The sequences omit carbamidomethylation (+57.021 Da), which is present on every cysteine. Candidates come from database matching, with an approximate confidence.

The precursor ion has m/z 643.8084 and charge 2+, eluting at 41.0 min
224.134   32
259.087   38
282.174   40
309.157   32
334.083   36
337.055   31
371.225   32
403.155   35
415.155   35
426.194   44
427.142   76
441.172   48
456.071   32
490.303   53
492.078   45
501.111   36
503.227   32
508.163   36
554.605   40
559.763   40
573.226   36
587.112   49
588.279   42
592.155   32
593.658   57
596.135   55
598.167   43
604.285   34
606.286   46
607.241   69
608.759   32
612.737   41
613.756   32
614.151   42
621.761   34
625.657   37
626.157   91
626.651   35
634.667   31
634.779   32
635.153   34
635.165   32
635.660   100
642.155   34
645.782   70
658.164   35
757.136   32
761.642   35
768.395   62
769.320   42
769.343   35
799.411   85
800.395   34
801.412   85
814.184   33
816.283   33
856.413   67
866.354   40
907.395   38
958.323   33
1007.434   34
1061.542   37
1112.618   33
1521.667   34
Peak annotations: 769.32 [y6+], 503.23 [y8++ +VH], 559.76 [y9++ +I], 768.40 [b7+]
Candidates, best first:
1. PAIVHYSPDCK, low, 45%
2. something else, low, 55%

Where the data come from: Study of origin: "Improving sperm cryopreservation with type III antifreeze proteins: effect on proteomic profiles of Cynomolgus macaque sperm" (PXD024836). The sample: organism: Macaca fascicularis; material: sperm. Protease used: trypsin. Measurements were performed with timsTOF Pro as the instrument.